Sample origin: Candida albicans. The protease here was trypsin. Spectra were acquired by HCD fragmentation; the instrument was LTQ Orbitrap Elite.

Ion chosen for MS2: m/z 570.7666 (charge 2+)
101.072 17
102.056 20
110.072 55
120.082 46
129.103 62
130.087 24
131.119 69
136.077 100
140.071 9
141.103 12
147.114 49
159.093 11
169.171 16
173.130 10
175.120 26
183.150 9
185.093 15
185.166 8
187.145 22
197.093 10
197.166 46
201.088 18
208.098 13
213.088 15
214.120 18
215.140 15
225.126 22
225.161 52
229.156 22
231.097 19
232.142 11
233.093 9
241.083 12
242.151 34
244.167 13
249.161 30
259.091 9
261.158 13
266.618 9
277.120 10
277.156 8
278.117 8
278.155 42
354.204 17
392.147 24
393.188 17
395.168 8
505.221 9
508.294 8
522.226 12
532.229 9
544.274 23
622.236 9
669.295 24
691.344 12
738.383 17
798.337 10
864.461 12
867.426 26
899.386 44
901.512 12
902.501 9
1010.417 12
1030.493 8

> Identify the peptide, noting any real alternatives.
LQTEFEDMK - 99%

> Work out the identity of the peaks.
{"147.114": "y_1", "278.155": "y_2", "522.226": "y_4", "669.295": "y_5", "798.337": "y_6", "899.386": "y_7", "242.151": "b_2", "129.103": "y_1-H2O", "130.087": "y_1-NH3", "1010.417": "y_8-NH3", "505.221": "y_8-H2O²⁺", "225.126": "b_2-NH3", "392.147": "internal-FED", "101.072": "immonium Q", "102.056": "immonium E", "120.082": "immonium F"}

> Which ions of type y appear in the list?
y1, y2, y4, y5, y6 and y7.